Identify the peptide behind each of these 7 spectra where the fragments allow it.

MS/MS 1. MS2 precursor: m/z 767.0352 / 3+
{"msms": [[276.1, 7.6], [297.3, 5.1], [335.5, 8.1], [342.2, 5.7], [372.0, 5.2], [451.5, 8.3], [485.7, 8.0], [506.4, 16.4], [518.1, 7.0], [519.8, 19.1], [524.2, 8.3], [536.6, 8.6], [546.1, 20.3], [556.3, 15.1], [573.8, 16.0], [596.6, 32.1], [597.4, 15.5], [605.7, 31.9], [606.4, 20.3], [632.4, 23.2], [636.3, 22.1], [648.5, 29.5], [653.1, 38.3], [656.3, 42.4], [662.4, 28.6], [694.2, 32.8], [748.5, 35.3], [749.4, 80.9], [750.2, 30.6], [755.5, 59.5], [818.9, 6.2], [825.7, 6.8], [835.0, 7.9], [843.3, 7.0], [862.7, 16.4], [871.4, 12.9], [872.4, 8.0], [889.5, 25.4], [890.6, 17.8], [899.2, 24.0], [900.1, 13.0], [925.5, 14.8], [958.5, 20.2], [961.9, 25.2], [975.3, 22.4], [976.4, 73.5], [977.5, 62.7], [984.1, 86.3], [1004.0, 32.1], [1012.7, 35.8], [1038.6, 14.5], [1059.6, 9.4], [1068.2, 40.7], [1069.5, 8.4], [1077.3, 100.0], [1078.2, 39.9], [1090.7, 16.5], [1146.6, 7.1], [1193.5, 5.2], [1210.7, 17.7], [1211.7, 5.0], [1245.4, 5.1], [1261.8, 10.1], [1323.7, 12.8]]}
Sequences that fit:
1) SE(+14.02)HEVSEIIDGLSEQENLEK (prob. 0.35)
2) SEHE(+14.02)VSEIIDGLSEQENLEK (prob. 0.35)
3) SEHEVSE(+14.02)IIDGLSEQENLEK (prob. 0.15)
Too few site-determining ions to place the modification firmly.
Source protein: Nuclear receptor corepressor 2 (NCOR2, Q9Y618)
Observed mass: 2298.084 Da
Ion assignments for the leading candidate:
276.1: y2
342.2: b6²⁺
519.8: b9²⁺
573.8: y10²⁺
605.7: b11²⁺
632.4: y5
662.4: b12²⁺
825.7: b15-H2O²⁺
843.3: y15-H2O²⁺
871.4: y7-H2O
889.5: y7
890.6: y7 iso1
899.2: b16²⁺
925.5: b8
958.5: y8-H2O
976.4: y8
1012.7: b18²⁺
1038.6: b9
1068.2: b19-H2O²⁺
1077.3: b19²⁺
1146.6: y10
1210.7: b11
1211.7: b11 iso1
1261.8: y11
1323.7: b12

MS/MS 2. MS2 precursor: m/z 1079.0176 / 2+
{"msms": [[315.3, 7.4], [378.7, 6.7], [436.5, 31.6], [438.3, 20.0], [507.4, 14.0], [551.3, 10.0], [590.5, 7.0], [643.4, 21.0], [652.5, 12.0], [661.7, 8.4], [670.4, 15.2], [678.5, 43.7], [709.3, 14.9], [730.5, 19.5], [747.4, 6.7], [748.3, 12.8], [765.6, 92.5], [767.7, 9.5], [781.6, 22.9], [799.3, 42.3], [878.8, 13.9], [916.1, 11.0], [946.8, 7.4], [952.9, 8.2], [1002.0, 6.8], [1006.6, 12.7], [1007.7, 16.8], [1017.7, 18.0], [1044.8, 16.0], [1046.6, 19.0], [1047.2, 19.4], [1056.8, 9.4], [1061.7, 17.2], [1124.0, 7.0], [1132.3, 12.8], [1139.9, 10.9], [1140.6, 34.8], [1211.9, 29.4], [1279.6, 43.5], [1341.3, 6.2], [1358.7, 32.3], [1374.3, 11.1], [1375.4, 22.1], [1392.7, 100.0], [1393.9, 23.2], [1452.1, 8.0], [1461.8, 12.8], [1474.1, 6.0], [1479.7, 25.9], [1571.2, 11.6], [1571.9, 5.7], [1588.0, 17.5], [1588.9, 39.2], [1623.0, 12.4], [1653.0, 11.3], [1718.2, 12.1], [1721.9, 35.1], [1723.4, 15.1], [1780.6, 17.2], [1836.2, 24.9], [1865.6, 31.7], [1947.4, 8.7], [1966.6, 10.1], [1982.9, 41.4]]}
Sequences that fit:
1) (+26.02)-AGTLSITEFADM(+15.99)LSGNAGGFR (prob. 0.90)
Mass error: -0.1 ppm
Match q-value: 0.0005
Source protein: Plectin (PLEC, Q15149)
Observed mass: 2156.021 Da
Ion assignments:
436.5: y4
438.3: b5-H2O
507.4: y5
551.3: b6-H2O
652.5: b7-H2O
670.4: b7
678.5: y7
747.4: y8-H2O
765.6: y8
781.6: b8-H2O
799.3: b8
878.8: y9
946.8: b9
1002.0: y19²⁺
1007.7: y10-H2O
1017.7: b10
1140.6: y11
1211.9: y12
1279.6: b12
1358.7: y13
1392.7: b13
1393.9: b13 iso1
1461.8: b14-H2O
1479.7: b14
1571.9: y15-NH3
1588.9: y15
1623.0: a16
1721.9: b17
1836.2: b19
1982.9: b20

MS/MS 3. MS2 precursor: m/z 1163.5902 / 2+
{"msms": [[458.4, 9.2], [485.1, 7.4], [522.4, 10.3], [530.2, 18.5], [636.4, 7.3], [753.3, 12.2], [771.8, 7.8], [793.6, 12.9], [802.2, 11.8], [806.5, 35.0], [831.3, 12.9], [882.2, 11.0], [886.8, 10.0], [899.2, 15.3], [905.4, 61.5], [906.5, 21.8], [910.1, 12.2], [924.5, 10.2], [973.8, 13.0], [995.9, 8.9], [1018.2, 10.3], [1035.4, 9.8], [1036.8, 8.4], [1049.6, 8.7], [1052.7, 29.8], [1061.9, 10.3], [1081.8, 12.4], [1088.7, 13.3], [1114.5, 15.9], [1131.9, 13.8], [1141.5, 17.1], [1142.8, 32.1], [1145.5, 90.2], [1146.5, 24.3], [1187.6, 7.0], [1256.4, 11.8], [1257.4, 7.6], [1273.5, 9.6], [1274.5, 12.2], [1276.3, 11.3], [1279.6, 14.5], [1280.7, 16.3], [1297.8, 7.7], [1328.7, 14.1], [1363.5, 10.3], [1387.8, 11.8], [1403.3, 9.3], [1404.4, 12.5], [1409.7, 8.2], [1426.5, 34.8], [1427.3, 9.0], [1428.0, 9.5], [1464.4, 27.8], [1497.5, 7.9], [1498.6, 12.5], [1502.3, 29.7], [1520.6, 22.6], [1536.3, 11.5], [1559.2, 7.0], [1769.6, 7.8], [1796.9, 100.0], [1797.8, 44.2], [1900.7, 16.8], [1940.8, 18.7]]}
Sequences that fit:
1) VEGTE(+14.02)PTTAFNLFVGNLNFNK (prob. 0.30)
2) VE(+14.02)GTEPTTAFNLFVGNLNFNK (prob. 0.05)
Too few site-determining ions to place the modification firmly.
Observed mass: 2325.166 Da
Ion assignments for the leading candidate:
530.2: b5
806.5: y7
882.2: b9-H2O
899.2: y16²⁺
905.4: y8
906.5: y8 iso1
1035.4: y9-NH3
1049.6: y19²⁺
1052.7: y9
1256.4: b12-H2O
1274.5: b12
1279.6: y11
1409.7: y12-NH3
1426.5: y12
1427.3: y12 iso1
1497.5: y13
1520.6: b14
1796.9: y16
1797.8: y16 iso1

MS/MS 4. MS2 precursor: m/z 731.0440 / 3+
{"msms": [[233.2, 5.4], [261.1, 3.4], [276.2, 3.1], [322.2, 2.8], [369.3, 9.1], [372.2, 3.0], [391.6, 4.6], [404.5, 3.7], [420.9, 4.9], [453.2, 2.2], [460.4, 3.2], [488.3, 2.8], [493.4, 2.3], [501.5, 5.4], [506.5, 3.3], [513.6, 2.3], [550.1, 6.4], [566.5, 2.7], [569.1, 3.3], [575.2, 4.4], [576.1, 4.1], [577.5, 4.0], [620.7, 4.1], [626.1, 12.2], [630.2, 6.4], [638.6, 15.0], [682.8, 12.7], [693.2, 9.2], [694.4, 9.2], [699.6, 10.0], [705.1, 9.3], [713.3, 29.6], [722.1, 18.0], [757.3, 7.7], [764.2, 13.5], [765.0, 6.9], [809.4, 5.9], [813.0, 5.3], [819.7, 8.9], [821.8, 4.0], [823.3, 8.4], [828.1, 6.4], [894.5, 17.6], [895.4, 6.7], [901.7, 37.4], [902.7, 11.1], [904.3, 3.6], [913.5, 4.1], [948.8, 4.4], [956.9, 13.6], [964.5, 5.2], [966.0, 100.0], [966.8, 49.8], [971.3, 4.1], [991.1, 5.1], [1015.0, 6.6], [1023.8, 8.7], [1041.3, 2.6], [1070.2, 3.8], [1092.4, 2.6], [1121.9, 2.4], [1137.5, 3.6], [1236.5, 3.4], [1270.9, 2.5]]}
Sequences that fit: not identified
Observed mass: 2190.110 Da

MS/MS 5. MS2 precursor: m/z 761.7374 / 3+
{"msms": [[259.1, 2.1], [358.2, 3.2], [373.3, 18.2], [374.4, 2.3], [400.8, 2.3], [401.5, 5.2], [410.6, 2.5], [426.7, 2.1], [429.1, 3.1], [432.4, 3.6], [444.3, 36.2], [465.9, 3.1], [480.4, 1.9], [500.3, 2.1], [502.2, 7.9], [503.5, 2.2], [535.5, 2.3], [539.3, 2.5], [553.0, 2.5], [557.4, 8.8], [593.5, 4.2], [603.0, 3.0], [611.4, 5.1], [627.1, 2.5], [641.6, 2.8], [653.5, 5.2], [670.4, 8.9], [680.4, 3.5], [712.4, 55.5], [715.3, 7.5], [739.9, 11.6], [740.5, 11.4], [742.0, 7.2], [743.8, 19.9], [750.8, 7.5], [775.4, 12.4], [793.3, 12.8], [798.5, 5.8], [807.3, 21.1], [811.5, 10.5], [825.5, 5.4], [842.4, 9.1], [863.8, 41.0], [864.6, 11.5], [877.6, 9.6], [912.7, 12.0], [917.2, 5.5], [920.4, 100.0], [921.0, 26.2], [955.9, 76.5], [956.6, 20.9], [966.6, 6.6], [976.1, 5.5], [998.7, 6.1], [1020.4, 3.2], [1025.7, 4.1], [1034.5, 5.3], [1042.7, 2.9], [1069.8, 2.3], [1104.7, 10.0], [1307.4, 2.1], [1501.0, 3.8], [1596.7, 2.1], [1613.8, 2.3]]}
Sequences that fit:
1) (+26.02)-IDRIEESDQGPYAIILAPTR (prob. 0.25)
Observed mass: 2282.190 Da
Ion assignments:
259.1: y2-NH3
373.3: y3
374.4: y3 iso1
444.3: y4
557.4: y5
641.6: y12-H2O²⁺
670.4: y6
742.0: b13-H2O²⁺
750.8: b13²⁺
798.5: b14-H2O²⁺
807.3: b14²⁺ or y15-H2O²⁺
863.8: b15²⁺
920.4: b16²⁺
955.9: b17²⁺
966.6: b8-H2O
1613.8: b14

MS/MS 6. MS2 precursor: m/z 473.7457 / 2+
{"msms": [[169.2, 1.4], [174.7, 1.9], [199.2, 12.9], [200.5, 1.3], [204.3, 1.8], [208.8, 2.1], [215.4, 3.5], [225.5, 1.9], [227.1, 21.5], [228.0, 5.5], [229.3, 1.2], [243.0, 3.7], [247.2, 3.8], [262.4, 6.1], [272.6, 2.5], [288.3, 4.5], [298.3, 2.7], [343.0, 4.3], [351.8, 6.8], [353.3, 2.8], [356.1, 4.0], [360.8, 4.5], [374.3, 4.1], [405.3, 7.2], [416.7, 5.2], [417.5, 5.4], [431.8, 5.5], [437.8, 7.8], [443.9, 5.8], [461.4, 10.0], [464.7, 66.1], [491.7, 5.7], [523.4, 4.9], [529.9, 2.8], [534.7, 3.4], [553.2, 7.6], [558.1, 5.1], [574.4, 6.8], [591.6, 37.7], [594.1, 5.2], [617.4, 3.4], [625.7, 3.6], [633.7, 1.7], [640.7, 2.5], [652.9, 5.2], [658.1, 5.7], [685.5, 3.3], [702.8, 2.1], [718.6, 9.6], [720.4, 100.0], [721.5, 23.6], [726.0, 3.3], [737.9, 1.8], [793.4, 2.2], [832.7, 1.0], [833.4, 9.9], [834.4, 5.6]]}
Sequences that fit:
1) LLEGEE(+14.02)SR (prob. 0.75)
2) LLEGE(+14.02)ESR (prob. 0.10)
Too few site-determining ions to place the modification firmly.
Observed mass: 945.477 Da
Ion assignments for the leading candidate:
199.2: a2
227.1: b2
262.4: y2
405.3: y3
464.7: parent-H2O²⁺
574.4: y5-NH3
591.6: y5
685.5: b6
720.4: y6
721.5: y6 iso1
833.4: y7
834.4: y7 iso1

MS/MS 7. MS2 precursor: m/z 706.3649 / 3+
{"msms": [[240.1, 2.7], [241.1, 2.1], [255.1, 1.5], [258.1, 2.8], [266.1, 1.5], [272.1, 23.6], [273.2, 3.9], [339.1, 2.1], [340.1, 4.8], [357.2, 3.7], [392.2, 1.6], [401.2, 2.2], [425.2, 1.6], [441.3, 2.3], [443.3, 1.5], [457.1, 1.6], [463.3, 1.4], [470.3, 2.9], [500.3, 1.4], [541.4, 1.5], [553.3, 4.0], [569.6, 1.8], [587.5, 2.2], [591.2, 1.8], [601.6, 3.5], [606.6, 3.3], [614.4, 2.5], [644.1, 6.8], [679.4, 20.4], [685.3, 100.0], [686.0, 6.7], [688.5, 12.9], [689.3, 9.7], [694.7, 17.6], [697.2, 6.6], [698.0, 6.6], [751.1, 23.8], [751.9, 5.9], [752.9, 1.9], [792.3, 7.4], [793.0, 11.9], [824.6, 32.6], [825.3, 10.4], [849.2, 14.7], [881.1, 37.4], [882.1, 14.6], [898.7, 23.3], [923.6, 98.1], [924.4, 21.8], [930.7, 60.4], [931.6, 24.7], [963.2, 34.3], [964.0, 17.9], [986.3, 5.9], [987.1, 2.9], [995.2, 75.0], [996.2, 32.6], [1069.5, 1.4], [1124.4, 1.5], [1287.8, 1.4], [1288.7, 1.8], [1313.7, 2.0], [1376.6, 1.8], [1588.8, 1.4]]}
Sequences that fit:
1) KEVIM(+15.99)GRPGTVW(+31.99)TNVEPR (prob. 0.80)
Observed mass: 2116.073 Da
Ion assignments:
240.1: b2-H2O
258.1: b2
272.1: y2
339.1: b3-H2O
340.1: b3-NH3
357.2: b3
401.2: y3
470.3: b4
614.4: y5
751.1: y13²⁺
824.6: y14²⁺
881.1: y15²⁺
923.6: b16²⁺
930.7: y16²⁺
963.2: b17-H2O²⁺
995.2: y17²⁺

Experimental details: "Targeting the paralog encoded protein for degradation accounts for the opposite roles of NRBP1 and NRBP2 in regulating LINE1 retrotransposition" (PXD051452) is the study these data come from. The origin of the sample is Homo sapiens. Digest: trypsin. Fragment tolerance: 0.5 m/z.